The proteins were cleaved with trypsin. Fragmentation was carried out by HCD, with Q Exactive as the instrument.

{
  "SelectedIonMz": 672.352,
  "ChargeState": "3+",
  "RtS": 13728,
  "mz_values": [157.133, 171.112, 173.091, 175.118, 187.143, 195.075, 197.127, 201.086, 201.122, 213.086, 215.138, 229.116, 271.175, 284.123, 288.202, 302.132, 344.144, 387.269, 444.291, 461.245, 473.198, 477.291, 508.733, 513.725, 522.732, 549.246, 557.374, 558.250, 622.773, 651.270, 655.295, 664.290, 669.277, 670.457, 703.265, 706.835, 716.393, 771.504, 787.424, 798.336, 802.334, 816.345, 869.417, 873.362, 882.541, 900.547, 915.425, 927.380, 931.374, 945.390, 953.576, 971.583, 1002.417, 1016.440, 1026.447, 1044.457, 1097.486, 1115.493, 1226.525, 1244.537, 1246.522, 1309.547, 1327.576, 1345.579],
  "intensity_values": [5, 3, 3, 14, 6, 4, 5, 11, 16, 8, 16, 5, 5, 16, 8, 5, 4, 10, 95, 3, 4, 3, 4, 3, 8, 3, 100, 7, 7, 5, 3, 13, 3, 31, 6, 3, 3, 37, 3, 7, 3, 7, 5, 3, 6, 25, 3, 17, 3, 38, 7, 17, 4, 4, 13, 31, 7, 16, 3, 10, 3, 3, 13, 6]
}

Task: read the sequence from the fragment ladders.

Neutral precursor mass: 2014.034 Da, from m/z 672.352 at charge 3+.

y series, C-terminal end first, starting from the mass of water plus a proton (19.018):
y1 175.118: +156.100 = R
y2 288.202: +113.084 = L/I
y3 387.269: +99.067 = V
y4 444.291: +57.022 = G
y5 557.374: +113.083 = L/I
y6 670.457: +113.083 = L/I
y7 771.504: +101.047 = T
y8 900.547: +129.043 = E
y9 971.583: +71.036 = A
Difference between MH+ and the last y ion: 1043.46 = a gap that this step does not resolve

Reading from the N-terminal end, the b series starts at a proton (1.007):
b ion 669.277: +668.270 = a gap that this step does not resolve
b ion 816.345: +147.068 = F
b ion 945.390: +129.045 = E
b ion 1044.457: +99.067 = V
b ion 1115.493: +71.036 = A
b ion 1244.537: +129.044 = E
b ion 1345.579: +101.042 = T

Reading, N- to C-terminus: <gap 668.270>FEVAETLLGVLR (unresolved stretches are given as masses). L is written for L/I.

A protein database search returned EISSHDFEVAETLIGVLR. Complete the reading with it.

EISSHD accounts for the 668.270 gap (calc. 668.277).
The peptide's calculated mass is 2014.037 Da.

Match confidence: near certain, 99%
Labelled peaks:
internal VA	171.112
internal AE-28	173.091
y1	175.118
internal AE	201.086
internal IS	201.122
a2	215.138
internal EV	229.116
y2-17	271.175
internal AET-18	284.123
y2	288.202
internal AET	302.132
y3	387.269
y4	444.291
b8^2	473.198
y9-18^2	477.291
b9-18^2	513.725
b9^2	522.732
b10-18^2	549.246
y5	557.374
b10^2	558.250
b11^2	622.773
b6-18	651.270
b12-18^2	664.290
b6	669.277
y6	670.457
y7	771.504
b7-18	798.336
b7	816.345
y8-18	882.541
y8	900.547
b8-18	927.380
b8	945.390
y9-18	953.576
y9	971.583
b9-18	1026.447
b9	1044.457
b10-18	1097.486
b10	1115.493
b11-18	1226.525
b11	1244.537
b12-18	1327.576
b12	1345.579